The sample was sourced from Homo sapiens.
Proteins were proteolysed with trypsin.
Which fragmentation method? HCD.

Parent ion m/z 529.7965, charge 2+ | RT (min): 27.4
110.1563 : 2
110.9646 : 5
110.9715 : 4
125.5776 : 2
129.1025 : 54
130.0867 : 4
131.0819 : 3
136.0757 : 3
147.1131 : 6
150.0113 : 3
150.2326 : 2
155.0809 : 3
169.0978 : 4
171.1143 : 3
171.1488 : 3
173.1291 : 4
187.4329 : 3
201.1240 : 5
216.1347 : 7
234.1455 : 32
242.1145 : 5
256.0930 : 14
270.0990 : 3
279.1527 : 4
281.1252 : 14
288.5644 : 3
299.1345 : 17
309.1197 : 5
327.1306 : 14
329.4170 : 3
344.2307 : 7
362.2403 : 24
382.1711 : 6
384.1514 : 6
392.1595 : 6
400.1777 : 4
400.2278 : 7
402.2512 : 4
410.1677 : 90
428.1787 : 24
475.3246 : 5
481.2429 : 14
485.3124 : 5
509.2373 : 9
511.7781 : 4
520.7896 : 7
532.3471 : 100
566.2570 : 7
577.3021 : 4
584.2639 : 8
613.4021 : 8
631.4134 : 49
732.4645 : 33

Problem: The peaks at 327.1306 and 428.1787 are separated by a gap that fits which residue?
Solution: The difference is 101.0481, which corresponds to threonine (T), residue mass 101.0477.

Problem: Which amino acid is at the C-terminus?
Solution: Residue: lysine (K).

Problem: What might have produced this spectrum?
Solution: (pyro)-QGSATVGLKSK, probability 0.99

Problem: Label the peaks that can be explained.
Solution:
* 129.1025 = y1-18
* 130.0867 = y1-17
* 147.1131 = y1
* 171.1143 = int(GL)
* 173.1291 = int(TV-28)
* 201.1240 = int(TV)
* 216.1347 = y2-18
* 234.1455 = y2
* 256.0930 = b3
* 299.1345 = a4
* 309.1197 = b4-18
* 327.1306 = b4
* 344.2307 = y3-18
* 362.2403 = y3
* 402.2512 = y8^2
* 410.1677 = b5-18
* 428.1787 = b5
* 475.3246 = y4
* 509.2373 = b6-18
* 520.7896 = prec-18^2
* 532.3471 = y5
* 566.2570 = b7-18
* 584.2639 = b7
* 613.4021 = y6-18
* 631.4134 = y6
* 732.4645 = y7

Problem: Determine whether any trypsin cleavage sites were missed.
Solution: 1 left uncut: after K9.

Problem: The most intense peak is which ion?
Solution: The peak at m/z 532.3471 is the ion y5, which here means the last 5 residues (GLKSK), charge 1+.

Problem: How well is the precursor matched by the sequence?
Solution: The m/z calculates to 529.7957, so the error is +1.6 ppm.

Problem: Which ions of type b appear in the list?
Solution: b3, b4, b5 and b7.